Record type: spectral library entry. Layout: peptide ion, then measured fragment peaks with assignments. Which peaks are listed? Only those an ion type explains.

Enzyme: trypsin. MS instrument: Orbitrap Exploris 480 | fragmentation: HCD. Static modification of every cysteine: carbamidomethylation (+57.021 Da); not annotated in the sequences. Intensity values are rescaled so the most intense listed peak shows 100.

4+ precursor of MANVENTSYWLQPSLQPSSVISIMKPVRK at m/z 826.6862
129.103 6 y1-18
136.077 19 Imm-Y
157.098 6 int PS-28
159.093 76 Imm-W
167.083 7 int PS-18
173.130 6 int SL-28
175.091 6 a2
185.093 18 int PS
201.124 5 int SL
203.086 6 b2
242.151 18 int LQ
272.178 6 int WL-28
280.167 11 int PSL-18
298.178 14 int PSL
300.172 6 int WL
317.130 12 b3
388.204 6 a4
416.199 6 b4
426.237 33 int LQPS
499.338 23 y4
623.036 12 y17^3+
623.371 15 y17^3+ 13C
627.434 10 y5
721.437 51 y13^2+
758.479 14 y6
760.334 5 b7
776.460 10 y14-18^2+
776.958 19 y14-17^2+
785.468 7 y14^2+
785.968 8 y14^2+ 13C
829.356 8 b8-18
830.344 5 b8-17
842.008 7 y15^2+
871.564 5 y7
885.525 10 y16^2+
925.045 5 y17-18^2+
925.542 10 y17-17^2+
934.051 79 y17^2+
934.552 100 y17^2+ 13C
958.592 17 y8
989.076 10 y18-18^2+
989.571 23 y18-17^2+
992.421 12 b9-18
993.413 13 b9-17
1010.431 13 b9
1071.679 16 y9
1179.489 8 b10-17
1196.512 11 b10
1344.809 6 y12
1441.865 78 y13
1569.924 6 y14
Est. probability: 0.99

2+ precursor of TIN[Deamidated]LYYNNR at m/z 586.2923
136.077 8 Imm-Y
158.093 1 y1-17
175.120 5 y1
187.146 100 a2
201.125 12 int IN[Deamidated]-28
215.140 9 b2
229.119 4 int IN[Deamidated]
272.137 2 y2-17
289.164 1 y2
312.157 1 b3-18
330.169 2 b3
386.181 2 y3-17
392.185 1 int N[Deamidated]LY
403.207 4 y3
549.247 2 y4-17
566.272 11 y4
712.308 2 y5-17
729.337 34 y5
842.422 18 y6
940.423 9 y7-17
957.449 71 y7
Est. probability: 0.99

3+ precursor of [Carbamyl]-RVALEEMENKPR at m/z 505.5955
175.120 15 y1
200.115 8 b1
233.097 7 int EM-28
241.083 7 int EE-18
243.081 3 int EM-18
243.149 4 int NK
255.147 8 y2-17
257.660 13 y4^2+
259.095 6 int EE
261.092 7 int EM
272.173 55 y2
299.184 6 b2
306.679 4 b5^2+
313.176 13 y5-18^2+
353.196 6 b3-17
370.222 35 b3
387.702 20 y6^2+
400.269 21 y3
443.218 9 y7-18^2+
452.223 4 y7^2+
455.312 14 a4
466.281 5 b4-17
483.307 62 b4
497.286 12 y4-17
499.595 6 p-18^3+
499.925 17 p-17^3+
514.313 78 y4
584.355 11 a5
595.324 10 b5-17
612.350 79 b5
625.346 15 y5-18
626.331 15 y5-17
643.357 91 y5
713.400 19 a6
723.382 5 b6-18
724.369 15 b6-17
741.394 100 b6
756.384 3 y6-18
757.372 9 y6-17
774.398 46 y6
844.438 8 a7
855.411 4 b7-17
872.436 19 b7
885.430 8 y7-18
886.419 6 y7-17
903.441 23 y7
973.483 3 a8
1001.480 9 b8
1032.485 8 y8
Est. probability: 0.90